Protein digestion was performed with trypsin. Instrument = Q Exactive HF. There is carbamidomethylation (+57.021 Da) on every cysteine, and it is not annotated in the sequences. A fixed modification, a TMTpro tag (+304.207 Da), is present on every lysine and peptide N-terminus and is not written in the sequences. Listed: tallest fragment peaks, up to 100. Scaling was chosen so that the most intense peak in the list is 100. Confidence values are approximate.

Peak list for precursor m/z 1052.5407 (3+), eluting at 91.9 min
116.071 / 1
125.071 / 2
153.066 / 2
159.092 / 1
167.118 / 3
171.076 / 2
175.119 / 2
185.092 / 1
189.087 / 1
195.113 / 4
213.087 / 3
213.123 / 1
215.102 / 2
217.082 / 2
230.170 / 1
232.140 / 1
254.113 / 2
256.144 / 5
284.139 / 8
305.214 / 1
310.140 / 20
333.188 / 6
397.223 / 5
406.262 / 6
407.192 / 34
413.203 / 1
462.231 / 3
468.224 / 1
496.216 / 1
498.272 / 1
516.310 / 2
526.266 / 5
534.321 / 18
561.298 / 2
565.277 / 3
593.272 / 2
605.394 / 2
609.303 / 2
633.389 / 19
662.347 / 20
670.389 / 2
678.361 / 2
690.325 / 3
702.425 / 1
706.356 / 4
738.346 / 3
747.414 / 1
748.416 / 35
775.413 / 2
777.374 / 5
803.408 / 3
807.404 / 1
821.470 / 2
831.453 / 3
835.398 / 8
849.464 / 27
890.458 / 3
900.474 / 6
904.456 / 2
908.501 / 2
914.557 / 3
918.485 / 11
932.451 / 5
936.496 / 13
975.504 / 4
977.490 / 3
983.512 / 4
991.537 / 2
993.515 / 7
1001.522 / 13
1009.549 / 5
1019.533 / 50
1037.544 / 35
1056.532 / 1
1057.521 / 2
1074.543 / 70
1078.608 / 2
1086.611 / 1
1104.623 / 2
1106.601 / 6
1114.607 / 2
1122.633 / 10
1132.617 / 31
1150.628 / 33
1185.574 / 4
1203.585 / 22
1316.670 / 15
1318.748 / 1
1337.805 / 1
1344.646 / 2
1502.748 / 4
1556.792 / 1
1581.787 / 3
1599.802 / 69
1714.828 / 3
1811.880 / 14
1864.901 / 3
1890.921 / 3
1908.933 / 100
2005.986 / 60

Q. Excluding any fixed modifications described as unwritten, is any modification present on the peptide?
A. No, none.

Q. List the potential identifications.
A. TQVDTSTLPPPDPWLEPSLDTVETGR (99%)

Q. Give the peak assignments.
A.
y1	175.119
y2	232.140
y3	333.188
y4	462.231
y5	561.298
y6	662.347
y7	777.374
y8	890.458
y9	977.490
y10	1074.543
y11	1203.585
y12	1316.670
y13	1502.748
y14	1599.802
y15	1714.828
y16	1811.880
y17	1908.933
y18	2005.986
b1	406.262
b2	534.321
b3	633.389
b4	748.416
b5	849.464
b6	936.496
b7	1037.544
b8	1150.628
y10-H2O	1056.532
y10-NH3	1057.521
y11-H2O	1185.574
y14-H2O	1581.787
y17-H2O	1890.921
b2-H2O	516.310
b5-H2O	831.453
b6-H2O	918.485
b7-H2O	1019.533
b8-H2O	1132.617
a3	605.394
a5	821.470
a6	908.501
a7	1009.549
a8	1122.633
internal PP-CO	167.118
internal TS-H2O	171.076
internal PS	185.092
internal TS	189.087
internal PP	195.113
internal PD	213.087
internal VD	215.102
internal DT	217.082
internal PW-CO	256.144
internal PW	284.139
internal PPD	310.140
internal PWL	397.223
internal PPPD	407.192
internal PSLD	413.203
internal PDPW	496.216
internal PWLE	526.266
internal PPDPW	593.272
internal PDPWL	609.303
internal PPPDPW	690.325
internal PPDPWL	706.356
internal PDPWLE	738.346
immonium W	159.092
whole tag	305.214

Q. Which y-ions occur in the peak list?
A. y1, y2, y3, y4, y5, y6, y7, y8, y9, y10, y11, y12, y13, y14, y15, y16, y17 and y18.

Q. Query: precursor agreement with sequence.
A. Using the theoretical m/z of 1052.5404, one obtains an error of +0.3 ppm.

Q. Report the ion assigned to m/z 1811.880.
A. The ion observed at m/z 1811.880 is y16. It represents the last 16 residues (PDPWLEPSLDTVETGR), charge 1+.

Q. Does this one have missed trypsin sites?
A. No missed cleavages.